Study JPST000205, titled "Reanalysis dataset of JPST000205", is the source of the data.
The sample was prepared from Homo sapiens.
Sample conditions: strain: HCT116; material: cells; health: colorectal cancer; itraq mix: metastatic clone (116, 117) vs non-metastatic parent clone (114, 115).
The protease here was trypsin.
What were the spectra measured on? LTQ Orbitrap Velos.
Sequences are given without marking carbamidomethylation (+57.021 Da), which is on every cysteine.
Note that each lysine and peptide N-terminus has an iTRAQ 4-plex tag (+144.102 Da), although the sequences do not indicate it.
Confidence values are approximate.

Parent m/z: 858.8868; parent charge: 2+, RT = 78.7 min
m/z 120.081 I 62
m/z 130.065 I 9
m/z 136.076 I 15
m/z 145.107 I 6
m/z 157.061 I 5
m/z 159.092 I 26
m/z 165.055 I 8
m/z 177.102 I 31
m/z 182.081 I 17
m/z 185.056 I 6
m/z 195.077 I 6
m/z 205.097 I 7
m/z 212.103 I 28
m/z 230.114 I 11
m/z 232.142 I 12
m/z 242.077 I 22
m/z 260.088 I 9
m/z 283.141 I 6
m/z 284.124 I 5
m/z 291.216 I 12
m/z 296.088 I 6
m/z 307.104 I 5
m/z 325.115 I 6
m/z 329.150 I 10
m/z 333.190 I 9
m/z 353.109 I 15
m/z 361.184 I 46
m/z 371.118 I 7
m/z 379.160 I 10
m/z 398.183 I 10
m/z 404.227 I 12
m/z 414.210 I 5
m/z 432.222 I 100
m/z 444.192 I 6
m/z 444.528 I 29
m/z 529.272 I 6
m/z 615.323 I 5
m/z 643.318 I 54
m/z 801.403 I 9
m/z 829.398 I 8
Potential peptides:
  SEAPNWATQDSGFY	99%
Modified residues: only the fixed ones
Calculated monoisotopic mass: 1715.7549 Da
Matched intensity: 79%
Cleavages seen: 8 of 13
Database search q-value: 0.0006
Protein's organism: Homo sapiens
Measured neutral mass: 1715.759 Da
Order taken from the database: A7-G12
Peak annotations: 120.081 = imm. F | 136.076 = imm. Y | 159.092 = imm. W | 177.102 = int(GF-CO) | 182.081 = y1 | 205.097 = int(GF) | 212.103 = int(PN) | 230.114 = int(TQ) | 232.142 = b1 | 242.077 = int(DSG-H2O) | 260.088 = int(DSG) | 283.141 = int(APN) | 329.150 = y2 | 333.190 = a2 | 361.184 = b2 | 398.183 = int(PNW) | 404.227 = a3 | 414.210 = b3-H2O | 432.222 = b3 | 529.272 = b4 | 615.323 = a5 | 643.318 = b5 | 801.403 = a6 | 829.398 = b6